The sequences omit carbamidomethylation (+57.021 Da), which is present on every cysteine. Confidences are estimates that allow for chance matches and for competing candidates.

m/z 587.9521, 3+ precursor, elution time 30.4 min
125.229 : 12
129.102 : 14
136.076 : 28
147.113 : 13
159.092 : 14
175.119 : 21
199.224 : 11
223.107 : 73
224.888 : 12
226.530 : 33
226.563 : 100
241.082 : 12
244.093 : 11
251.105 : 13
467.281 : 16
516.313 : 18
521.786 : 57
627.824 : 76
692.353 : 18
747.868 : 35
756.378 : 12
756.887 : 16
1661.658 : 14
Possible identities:
1. SYQEPDSPLVERGER, fairly high, 90%
Modified residues: none
Error: +0.9 ppm
Bond coverage: 5 of 14
Protein match: Uncharacterized protein (FOMPIDRAFT_1036173, S8E9S0)
Residues: 315-329
Measured neutral mass: 1760.834 Da
Residues whose order the peaks leave open: S1-Y2, P5-D6, S7-E14
What each peak is: 175.119 = y1, 521.786 = y9²⁺, 627.824 = y11²⁺, 692.353 = y12²⁺, 756.378 = y13²⁺, 251.105 = b2, 747.868 = y13-NH3²⁺, 223.107 = a2, 136.076 = imm(Y), 756.887 = y13²⁺ 13C

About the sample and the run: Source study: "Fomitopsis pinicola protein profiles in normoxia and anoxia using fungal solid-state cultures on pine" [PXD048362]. The sample under study is from Fomitopsis pinicola. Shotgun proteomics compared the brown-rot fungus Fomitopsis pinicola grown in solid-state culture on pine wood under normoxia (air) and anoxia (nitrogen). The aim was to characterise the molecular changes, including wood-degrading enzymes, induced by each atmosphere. Digestion protease: trypsin. The experiment used Orbitrap Exploris 480 as its mass spectrometer.